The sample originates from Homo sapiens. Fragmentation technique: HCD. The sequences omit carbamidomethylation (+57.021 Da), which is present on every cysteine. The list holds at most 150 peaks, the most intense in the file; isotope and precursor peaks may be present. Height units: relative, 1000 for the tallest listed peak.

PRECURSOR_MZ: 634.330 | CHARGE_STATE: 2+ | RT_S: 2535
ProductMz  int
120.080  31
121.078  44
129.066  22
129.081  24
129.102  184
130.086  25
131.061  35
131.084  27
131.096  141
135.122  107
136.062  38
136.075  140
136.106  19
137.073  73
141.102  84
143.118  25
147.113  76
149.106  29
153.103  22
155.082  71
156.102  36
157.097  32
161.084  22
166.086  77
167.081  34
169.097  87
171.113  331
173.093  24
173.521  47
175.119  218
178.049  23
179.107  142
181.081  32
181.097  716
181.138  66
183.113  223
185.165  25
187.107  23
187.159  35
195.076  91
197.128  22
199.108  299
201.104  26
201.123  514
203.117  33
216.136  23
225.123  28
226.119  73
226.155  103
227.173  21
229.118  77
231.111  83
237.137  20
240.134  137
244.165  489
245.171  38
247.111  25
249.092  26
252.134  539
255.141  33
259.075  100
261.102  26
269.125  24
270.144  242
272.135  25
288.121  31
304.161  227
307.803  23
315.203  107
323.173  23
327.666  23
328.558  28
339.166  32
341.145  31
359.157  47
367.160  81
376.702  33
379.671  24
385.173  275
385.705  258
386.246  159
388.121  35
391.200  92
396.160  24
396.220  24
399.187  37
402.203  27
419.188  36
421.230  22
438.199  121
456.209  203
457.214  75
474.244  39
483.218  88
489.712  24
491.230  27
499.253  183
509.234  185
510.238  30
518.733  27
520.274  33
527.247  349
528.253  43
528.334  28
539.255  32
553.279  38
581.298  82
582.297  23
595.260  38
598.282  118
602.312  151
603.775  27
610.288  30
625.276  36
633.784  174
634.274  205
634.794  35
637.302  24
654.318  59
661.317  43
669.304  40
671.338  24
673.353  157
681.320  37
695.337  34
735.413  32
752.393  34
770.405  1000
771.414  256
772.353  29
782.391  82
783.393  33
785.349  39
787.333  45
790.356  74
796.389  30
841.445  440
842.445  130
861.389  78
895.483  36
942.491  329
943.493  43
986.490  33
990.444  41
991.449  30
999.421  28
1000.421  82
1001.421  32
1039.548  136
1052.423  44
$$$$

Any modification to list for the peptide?
No, nothing to report.

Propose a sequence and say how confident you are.
1. EVPTAPATDAAPK	high

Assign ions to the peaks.
y1-H2O at 129.102, y1-NH3 at 130.086, y1 at 147.113, a2 at 201.123, y2-H2O at 226.155, b2 at 229.118, internal APA at 240.134, y2 at 244.165, y2 isotope at 245.171, internal PTA-H2O at 252.134, internal PTA at 270.144, internal ATD at 288.121, y3 at 315.203, internal ATDA at 359.157, y8-H2O++ at 376.702, internal PATD at 385.173, y8++ at 385.705, y4 at 386.246, y9++ at 421.230, internal PATDA at 456.209, internal PATDA isotope at 457.214, y11++ at 520.274, internal PATDAA at 527.247, internal PATDAA isotope at 528.253, y6 at 602.312, y7 at 673.353, y8-H2O at 752.393, y8 at 770.405, y8 isotope at 771.414, y9 at 841.445, y9 isotope at 842.445, y10 at 942.491, y10 isotope at 943.493, y11 at 1039.548

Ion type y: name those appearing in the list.
y1, y2, y3, y4, y6, y7, y8, y9, y10 and y11.

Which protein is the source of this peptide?
Septin-9 (SEPTIN9, Q9UHD8), residues 174 to 186.